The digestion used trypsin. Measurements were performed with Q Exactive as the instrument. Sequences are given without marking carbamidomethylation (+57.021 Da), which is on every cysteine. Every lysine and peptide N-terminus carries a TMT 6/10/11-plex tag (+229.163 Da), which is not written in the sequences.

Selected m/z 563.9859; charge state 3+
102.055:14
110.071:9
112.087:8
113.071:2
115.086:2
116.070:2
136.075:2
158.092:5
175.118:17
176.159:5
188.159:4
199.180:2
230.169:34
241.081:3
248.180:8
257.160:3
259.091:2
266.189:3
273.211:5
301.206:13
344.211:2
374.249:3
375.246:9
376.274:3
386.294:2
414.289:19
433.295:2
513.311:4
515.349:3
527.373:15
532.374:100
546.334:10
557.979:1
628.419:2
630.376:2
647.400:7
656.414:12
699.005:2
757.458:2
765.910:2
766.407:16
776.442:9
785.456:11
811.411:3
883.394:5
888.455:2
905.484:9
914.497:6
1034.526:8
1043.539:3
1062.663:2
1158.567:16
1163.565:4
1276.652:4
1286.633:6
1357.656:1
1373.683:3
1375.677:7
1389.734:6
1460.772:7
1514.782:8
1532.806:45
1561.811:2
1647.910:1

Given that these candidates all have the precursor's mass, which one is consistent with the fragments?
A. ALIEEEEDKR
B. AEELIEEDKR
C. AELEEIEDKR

The answer is A. Series b and y, matched ions: 17 for A, 11 for B and 9 for C.

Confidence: 99%
Labelled peaks:
| m/z | ion |
|---|---|
| 102.055 | imm(E) |
| 112.087 | imm(R-NH3) |
| 158.092 | y1-NH3 |
| 175.118 | y1 |
| 230.169 | whole tag |
| 241.081 | int EE-H2O |
| 259.091 | int EE |
| 273.211 | a1 |
| 301.206 | b1 |
| 386.294 | a2 |
| 414.289 | b2 |
| 515.349 | y2-NH3 |
| 527.373 | b3 |
| 532.374 | y2 |
| 557.979 | prec-H2O(3+) |
| 628.419 | a4 |
| 630.376 | y3-NH3 |
| 647.400 | y3 |
| 656.414 | b4 |
| 757.458 | a5 |
| 776.442 | y4 |
| 785.456 | b5 |
| 888.455 | y5-NH3 |
| 905.484 | y5 |
| 914.497 | b6 |
| 1034.526 | y6 |
| 1043.539 | b7 |
| 1158.567 | b8 |
| 1163.565 | y7 |
| 1276.652 | y8 |
| 1389.734 | y9 |